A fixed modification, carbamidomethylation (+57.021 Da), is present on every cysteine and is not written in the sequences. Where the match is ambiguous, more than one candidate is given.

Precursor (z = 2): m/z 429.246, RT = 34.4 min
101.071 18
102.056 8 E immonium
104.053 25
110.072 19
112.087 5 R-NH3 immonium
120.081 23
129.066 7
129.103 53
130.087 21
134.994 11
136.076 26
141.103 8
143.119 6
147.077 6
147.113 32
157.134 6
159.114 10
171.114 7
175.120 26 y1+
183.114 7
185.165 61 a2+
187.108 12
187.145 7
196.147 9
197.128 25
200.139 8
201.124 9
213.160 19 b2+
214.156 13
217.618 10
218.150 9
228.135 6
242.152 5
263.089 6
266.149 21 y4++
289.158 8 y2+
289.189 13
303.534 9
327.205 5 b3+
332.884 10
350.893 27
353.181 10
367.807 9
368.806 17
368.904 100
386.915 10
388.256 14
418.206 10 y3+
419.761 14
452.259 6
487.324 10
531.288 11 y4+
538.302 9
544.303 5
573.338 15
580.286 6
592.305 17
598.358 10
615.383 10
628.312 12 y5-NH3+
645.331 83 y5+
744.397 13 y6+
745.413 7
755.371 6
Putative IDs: {"LVNLENR": "99%"}
Modifications: none; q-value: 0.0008; Source protein: Glutamine--fructose-6-phosphate aminotransferase [isomerizing] (glmS, A0ABT6T9G9); Neutral mass: 856.477 Da

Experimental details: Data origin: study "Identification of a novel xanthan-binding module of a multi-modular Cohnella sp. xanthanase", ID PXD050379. Species: Cohnella sp. Sample details: strain: 56 VKM B-36720; genome: JAZDQE000000000; material: culture supernatant (secretome); extract: in-gel tryptic digest. Protease used: trypsin. The measurements used Q Exactive HF as the mass spectrometer and HCD for fragmentation.